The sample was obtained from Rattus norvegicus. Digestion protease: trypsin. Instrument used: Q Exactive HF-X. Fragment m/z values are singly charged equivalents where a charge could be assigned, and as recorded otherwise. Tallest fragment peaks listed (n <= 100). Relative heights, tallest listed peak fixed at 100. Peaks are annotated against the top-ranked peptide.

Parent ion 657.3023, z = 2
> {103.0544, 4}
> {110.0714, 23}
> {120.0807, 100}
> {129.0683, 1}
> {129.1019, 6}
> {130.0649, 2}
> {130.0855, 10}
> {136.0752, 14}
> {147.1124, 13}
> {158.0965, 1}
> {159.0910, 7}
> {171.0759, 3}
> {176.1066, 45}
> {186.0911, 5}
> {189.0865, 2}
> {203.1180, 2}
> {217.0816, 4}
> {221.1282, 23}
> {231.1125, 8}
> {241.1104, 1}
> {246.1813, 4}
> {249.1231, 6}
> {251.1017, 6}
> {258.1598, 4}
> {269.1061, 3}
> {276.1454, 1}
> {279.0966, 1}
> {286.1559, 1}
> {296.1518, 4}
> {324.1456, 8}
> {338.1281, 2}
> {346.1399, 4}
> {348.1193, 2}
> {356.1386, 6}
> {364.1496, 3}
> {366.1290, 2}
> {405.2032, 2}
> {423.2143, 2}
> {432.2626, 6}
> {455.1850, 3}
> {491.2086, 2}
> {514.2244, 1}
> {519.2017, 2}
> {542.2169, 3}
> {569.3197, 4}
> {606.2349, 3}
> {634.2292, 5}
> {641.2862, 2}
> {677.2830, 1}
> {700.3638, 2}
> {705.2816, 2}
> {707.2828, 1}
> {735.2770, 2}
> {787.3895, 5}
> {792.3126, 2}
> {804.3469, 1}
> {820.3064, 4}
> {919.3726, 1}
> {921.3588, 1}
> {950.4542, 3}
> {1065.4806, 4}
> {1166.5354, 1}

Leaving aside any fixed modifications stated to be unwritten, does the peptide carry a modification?
Yes, it is modified: oxidation on M6.

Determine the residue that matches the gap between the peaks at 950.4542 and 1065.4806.
The spacing comes out at 115.0264. That corresponds to aspartate (D), residue mass 115.0269.

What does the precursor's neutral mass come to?
From (m/z − 1.00728) × 2 we get 1312.590 Da.

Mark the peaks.
110.0714 imm. H | 120.0807 imm. F | 129.1019 y1-H2O | 130.0855 y1-NH3 | 136.0752 imm. Y | 147.1124 y1 | 159.0910 imm. W | 189.0865 TD-CO internal | 217.0816 TD internal | 221.1282 a2 | 231.1125 b2-H2O | 246.1813 y2 | 249.1231 b2 | 251.1017 DY-CO internal | 258.1598 WV-CO internal | 279.0966 DY internal | 286.1559 WV internal | 296.1518 HW-CO internal | 324.1456 HW internal | 346.1399 b3-H2O | 356.1386 AM(ox)H internal | 364.1496 b3 | 423.2143 HWV internal | 432.2626 y3 | 519.2017 YAM(ox)H internal | 542.2169 AM(ox)HW internal | 569.3197 y4 | 787.3895 y6 | 950.4542 y7 | 1065.4806 y8 | 1166.5354 y9

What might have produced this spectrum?
  FTDYAM(ox)HWVK: 99%

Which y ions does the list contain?
y1, y2, y3, y4, y6, y7, y8 and y9.

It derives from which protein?
Ig-like domain-containing protein (ENSRNOG00000062657, A0A8I6G1P7), residues 64 to 73; the same sequence is also encoded elsewhere (other genes: 3).

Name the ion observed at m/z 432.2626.
Ion y3 is the peak at m/z 432.2626: the last 3 residues (WVK), charge 1+.

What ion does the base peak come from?
At m/z 120.0807 the ion is imm. F, which denotes the immonium ion of phenylalanine.